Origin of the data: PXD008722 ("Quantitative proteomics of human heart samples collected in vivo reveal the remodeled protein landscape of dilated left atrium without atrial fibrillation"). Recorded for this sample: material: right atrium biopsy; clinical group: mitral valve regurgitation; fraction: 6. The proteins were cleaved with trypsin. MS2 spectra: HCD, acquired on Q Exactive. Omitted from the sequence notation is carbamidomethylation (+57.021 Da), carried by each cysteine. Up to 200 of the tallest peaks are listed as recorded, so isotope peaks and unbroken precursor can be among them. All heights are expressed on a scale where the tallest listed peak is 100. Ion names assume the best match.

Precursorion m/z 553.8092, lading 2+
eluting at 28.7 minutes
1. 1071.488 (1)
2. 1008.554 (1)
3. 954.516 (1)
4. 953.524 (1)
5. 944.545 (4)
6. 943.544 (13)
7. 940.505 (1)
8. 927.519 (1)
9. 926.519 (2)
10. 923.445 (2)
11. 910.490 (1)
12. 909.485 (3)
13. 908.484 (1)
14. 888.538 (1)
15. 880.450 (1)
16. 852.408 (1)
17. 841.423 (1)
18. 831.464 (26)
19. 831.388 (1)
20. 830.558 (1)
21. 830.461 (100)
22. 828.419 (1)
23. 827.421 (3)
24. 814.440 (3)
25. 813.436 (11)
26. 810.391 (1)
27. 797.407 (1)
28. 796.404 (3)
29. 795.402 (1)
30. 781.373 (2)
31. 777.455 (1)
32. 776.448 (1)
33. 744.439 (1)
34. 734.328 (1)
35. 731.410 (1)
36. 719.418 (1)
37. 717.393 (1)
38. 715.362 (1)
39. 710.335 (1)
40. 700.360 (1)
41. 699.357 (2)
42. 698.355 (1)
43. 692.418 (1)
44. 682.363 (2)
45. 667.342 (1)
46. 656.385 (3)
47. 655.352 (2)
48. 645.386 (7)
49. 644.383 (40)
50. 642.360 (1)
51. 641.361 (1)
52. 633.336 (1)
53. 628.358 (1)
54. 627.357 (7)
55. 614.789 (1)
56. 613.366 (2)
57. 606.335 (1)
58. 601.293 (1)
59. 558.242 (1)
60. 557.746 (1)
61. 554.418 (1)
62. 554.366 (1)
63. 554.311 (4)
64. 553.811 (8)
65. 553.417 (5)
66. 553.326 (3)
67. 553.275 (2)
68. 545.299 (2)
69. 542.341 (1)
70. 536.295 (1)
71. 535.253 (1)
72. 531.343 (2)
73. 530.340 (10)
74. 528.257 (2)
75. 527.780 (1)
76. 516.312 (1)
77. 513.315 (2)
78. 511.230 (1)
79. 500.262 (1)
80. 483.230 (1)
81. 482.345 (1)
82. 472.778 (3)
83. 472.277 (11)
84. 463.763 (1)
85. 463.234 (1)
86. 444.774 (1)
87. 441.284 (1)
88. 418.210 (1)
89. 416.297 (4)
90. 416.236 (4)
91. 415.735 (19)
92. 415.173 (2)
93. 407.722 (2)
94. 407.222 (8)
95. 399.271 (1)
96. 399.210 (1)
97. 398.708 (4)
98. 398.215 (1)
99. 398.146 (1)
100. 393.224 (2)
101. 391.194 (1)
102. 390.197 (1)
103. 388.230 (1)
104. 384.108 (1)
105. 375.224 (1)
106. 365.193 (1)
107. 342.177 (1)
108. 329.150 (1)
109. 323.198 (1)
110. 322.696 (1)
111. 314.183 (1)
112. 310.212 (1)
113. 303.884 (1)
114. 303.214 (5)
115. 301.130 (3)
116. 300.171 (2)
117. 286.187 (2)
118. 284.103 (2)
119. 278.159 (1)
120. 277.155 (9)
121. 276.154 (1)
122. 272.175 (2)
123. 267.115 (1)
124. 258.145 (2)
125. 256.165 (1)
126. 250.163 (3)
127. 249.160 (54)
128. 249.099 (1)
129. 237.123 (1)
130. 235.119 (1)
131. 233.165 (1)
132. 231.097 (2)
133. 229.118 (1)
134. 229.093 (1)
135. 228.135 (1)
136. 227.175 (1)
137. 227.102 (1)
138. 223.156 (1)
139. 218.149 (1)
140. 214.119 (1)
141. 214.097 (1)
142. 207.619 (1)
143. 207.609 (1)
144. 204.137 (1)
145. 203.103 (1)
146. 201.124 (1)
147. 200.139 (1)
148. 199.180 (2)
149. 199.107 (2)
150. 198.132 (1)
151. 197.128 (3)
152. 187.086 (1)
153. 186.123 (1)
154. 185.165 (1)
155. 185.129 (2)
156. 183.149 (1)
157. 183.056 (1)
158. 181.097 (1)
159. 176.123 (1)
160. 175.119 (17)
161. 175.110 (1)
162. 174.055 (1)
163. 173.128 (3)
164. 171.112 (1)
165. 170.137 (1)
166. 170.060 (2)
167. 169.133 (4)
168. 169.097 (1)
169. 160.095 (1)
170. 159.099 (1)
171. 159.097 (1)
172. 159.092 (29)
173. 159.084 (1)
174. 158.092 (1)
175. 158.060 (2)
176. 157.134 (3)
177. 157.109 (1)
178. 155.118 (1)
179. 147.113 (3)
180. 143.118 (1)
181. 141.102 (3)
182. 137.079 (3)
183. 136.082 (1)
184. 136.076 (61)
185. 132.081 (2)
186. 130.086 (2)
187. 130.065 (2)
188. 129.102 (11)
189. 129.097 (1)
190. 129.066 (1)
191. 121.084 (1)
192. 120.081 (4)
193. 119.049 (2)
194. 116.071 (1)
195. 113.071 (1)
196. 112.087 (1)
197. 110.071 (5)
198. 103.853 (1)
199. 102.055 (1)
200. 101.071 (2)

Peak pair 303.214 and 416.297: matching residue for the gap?
The residue matching the gap of 113.083 is leucine or isoleucine (L/I), residue mass 113.084.

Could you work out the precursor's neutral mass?
1105.604 Da, calculated as (m/z − 1.00728) × 2.

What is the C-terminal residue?
Arginine, i.e. R.

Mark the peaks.
112.087 = immonium R-NH3, 136.076 = immonium Y, 137.079 = immonium Y 13C, 157.109 = y1-H2O, 158.092 = y1-NH3, 159.092 = immonium W, 160.095 = immonium W 13C, 175.119 = y1, 176.123 = y1 13C, 200.139 = internal-NI-CO, 228.135 = internal-NI, 229.093 = internal-NN, 249.160 = a2, 250.163 = a2 13C, 272.175 = internal-LW-CO, 277.155 = b2, 278.159 = b2 13C, 286.187 = y2-NH3, 300.171 = internal-LW, 301.130 = internal-WN, 303.214 = y2, 314.183 = y5-NH3++, 322.696 = y5++, 323.198 = y5++ 13C, 342.177 = internal-NNI, 399.271 = y3-NH3, 407.222 = y6-NH3++, 407.722 = y6-NH3++ 13C, 415.173 = internal-WNN, 415.735 = y6++, 416.236 = y6++ 13C, 416.297 = y3, 463.234 = b3, 463.763 = y7-NH3++, 472.277 = y7++, 472.778 = y7++ 13C, 513.315 = y4-NH3, 528.257 = internal-LWNN, 530.340 = y4, 531.343 = y4 13C, 545.299 = prec-NH3++, 553.811 = prec++, 554.311 = prec++ 13C, 627.357 = y5-NH3, 628.358 = y5-NH3 13C, 644.383 = y5, 645.386 = y5 13C, 813.436 = y6-NH3, 814.440 = y6-NH3 13C, 830.461 = y6, 831.464 = y6 13C, 926.519 = y7-NH3, 927.519 = y7-NH3 13C, 943.544 = y7, 944.545 = y7 13C

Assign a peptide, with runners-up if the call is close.
* YLWNNIKR	99%

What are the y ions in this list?
y1, y2, y3, y4, y5, y6 and y7.

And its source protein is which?
Calpain small subunit 1 (CAPNS1, P04632), residues 166 to 173.

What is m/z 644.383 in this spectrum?
What appears at m/z 644.383 is y5, namely the last 5 residues (NNIKR), charge 1+.